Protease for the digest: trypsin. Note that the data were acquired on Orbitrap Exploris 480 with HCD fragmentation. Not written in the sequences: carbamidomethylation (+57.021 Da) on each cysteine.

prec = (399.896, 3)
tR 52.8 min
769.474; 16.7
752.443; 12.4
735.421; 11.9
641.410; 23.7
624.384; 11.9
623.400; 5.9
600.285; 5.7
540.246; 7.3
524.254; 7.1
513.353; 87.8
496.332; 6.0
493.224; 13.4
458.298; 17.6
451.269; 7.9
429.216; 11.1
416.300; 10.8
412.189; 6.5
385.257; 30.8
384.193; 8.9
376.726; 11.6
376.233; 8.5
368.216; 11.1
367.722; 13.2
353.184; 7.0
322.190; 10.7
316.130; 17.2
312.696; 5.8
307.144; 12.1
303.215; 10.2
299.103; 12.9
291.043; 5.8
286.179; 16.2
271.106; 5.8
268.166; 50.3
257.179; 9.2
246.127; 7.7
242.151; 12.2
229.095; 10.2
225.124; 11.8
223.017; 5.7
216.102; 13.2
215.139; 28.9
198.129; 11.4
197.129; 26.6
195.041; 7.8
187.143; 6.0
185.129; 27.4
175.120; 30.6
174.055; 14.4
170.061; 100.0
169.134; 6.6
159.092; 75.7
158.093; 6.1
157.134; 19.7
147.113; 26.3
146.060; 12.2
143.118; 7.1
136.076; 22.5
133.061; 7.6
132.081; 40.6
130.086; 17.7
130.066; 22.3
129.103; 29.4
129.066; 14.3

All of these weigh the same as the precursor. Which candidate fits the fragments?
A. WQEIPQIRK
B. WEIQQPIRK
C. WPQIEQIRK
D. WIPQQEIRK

Selected: B, WEIQQPIRK.

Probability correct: 99%
Peak labels:
- 147.113: y1
- 303.215: y2
- 416.300: y3
- 513.353: y4
- 257.179: y4^2
- 641.410: y5
- 769.474: y6
- 316.130: b2
- 429.216: b3
- 129.103: y1-18
- 130.086: y1-17
- 624.384: y5-17
- 312.696: y5-17^2
- 752.443: y6-17
- 376.726: y6-17^2
- 540.246: b4-17
- 159.092: imm(W)